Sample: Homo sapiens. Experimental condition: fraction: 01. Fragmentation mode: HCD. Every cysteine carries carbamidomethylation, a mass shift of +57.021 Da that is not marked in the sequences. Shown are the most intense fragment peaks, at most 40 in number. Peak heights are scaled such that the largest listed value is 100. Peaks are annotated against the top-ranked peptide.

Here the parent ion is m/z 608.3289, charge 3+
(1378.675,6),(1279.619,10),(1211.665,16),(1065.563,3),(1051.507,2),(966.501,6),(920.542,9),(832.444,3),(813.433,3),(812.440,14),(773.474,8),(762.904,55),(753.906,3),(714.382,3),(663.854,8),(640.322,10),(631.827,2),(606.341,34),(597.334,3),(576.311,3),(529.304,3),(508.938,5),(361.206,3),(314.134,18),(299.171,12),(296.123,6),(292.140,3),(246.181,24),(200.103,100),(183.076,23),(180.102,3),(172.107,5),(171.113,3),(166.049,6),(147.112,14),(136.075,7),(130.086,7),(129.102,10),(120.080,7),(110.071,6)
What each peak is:
y1: 147.112
y2: 246.181
y3: 361.206
y7: 773.474
y8: 920.542
y9^2: 529.304
y11: 1211.665
y11^2: 606.341
y12^2: 663.854
y13^2: 714.382
y14^2: 762.904
y14^3: 508.938
y15^2: 812.440
b2: 200.103
b3: 299.171
y1-H2O: 129.102
y1-NH3: 130.086
y11-H2O^2: 597.334
y14-H2O^2: 753.906
b2-NH3: 183.076
a2: 172.107
int. PGH: 292.140
int. PTD-H2O: 296.123
int. PTD: 314.134
immonium H: 110.071
immonium F: 120.080
Assignment: AQVPTDPGHFSVLLDVK (0.99)
Elemental formula: C83H131N21O25; Calculated monoisotopic mass: 1821.9625 Da; Matched intensity: 86%; Backbone bonds with an ion: 11 of 16; From protein: Heat shock protein beta-6 (HSPB6, O14558); Protein positions: 65-81; Organism: Homo sapiens; Order not fixed by the main ion series: A1-Q2, P7-G8, S11-L14